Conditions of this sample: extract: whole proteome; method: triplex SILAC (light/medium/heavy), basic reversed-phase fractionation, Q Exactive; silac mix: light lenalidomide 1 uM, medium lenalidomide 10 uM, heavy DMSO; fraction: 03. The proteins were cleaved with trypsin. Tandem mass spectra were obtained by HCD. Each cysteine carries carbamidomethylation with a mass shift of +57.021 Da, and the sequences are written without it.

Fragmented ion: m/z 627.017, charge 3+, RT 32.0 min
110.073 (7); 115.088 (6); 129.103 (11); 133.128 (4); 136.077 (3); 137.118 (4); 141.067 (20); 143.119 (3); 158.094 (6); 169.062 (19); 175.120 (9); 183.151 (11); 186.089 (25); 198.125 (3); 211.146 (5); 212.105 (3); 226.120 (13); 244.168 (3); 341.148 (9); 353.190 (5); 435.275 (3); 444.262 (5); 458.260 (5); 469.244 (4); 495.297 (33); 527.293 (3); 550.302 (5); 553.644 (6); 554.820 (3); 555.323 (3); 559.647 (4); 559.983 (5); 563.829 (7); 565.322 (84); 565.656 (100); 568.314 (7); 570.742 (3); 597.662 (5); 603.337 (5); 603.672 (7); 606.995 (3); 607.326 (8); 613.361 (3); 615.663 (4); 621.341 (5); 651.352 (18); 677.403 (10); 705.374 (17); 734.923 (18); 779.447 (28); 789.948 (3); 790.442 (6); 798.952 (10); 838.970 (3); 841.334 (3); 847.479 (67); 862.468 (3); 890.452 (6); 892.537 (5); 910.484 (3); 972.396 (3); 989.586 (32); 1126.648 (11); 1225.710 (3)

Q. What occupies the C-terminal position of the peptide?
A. Arginine [R].

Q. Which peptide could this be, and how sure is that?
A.
1. ANPQDKVHPIKSEFIR - near certain

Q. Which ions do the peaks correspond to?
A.
- 110.073: immonium H
- 158.094: a2
- 169.062: b2-NH3
- 175.120: y1
- 183.151: PI-CO internal
- 186.089: b2
- 198.125: PQ-CO internal
- 211.146: PI internal
- 212.105: NP internal
- 226.120: PQ internal
- 341.148: PQD internal
- 435.275: y3
- 469.244: PQDK internal
- 495.297: y8^2+
- 554.820: y9-H2O^2+
- 555.323: y9-H2O^2+ 13C
- 563.829: y9^2+
- 565.322: y14^3+
- 565.656: y14^3+ 13C
- 568.314: PQDKV internal
- 603.337: y15^3+
- 603.672: y15^3+ 13C
- 613.361: y10^2+
- 621.341: prec-NH3^3+
- 651.352: y5
- 677.403: y11^2+
- 705.374: PQDKVH internal
- 734.923: y12^2+
- 779.447: y6
- 789.948: y13-H2O^2+
- 790.442: y13-NH3^2+
- 798.952: y13^2+
- 838.970: y14-NH3^2+
- 847.479: y14^2+
- 890.452: b8
- 892.537: y7
- 989.586: y8
- 1126.648: y9
- 1225.710: y10